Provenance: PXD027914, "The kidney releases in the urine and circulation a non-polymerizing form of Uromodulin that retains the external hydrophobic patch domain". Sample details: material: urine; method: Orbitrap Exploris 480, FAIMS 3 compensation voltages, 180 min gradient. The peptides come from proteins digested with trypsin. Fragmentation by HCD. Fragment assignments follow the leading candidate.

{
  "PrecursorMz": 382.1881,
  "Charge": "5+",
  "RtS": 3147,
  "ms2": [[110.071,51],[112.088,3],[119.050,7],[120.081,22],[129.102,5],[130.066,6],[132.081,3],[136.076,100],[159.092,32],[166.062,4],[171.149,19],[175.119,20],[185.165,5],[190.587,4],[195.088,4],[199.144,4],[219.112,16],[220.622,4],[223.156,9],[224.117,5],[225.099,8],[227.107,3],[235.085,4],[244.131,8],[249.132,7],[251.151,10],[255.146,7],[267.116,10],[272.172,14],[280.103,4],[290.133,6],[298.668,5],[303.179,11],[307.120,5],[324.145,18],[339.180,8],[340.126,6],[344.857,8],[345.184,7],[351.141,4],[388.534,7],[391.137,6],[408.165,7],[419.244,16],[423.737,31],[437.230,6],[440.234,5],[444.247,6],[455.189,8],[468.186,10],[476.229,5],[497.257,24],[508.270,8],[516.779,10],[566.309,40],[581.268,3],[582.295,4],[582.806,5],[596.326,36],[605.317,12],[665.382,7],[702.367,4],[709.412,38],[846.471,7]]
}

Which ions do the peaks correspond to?
110.07 -> imm. H | 112.09 -> imm. R-NH3 | 136.08 -> imm. Y | 159.09 -> imm. W | 175.12 -> y1 | 195.09 -> int. GH | 220.62 -> y3²⁺ | 223.16 -> int. HL-CO | 225.10 -> int. SH | 249.13 -> y4²⁺ | 251.15 -> int. HL | 298.67 -> y5²⁺ | 303.18 -> y2 | 324.15 -> int. WH | 340.13 -> b3 | 344.86 -> y8³⁺ | 388.53 -> y9³⁺ | 423.74 -> y7²⁺ | 437.23 -> int. WHL | 440.23 -> y3 | 455.19 -> int. MWH | 468.19 -> b5 | 497.26 -> y4 | 508.27 -> y8-NH3²⁺ | 516.78 -> y8²⁺ | 581.27 -> b6 | 582.30 -> y9²⁺ | 596.33 -> y5 | 709.41 -> y6 | 846.47 -> y7

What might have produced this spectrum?
- DSHAGLYMWHLVGHQR [0.99]

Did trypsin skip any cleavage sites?
None present.

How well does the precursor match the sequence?
A theoretical m/z of 382.1884 puts the error at -0.8 ppm.

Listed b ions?
b3, b5 and b6.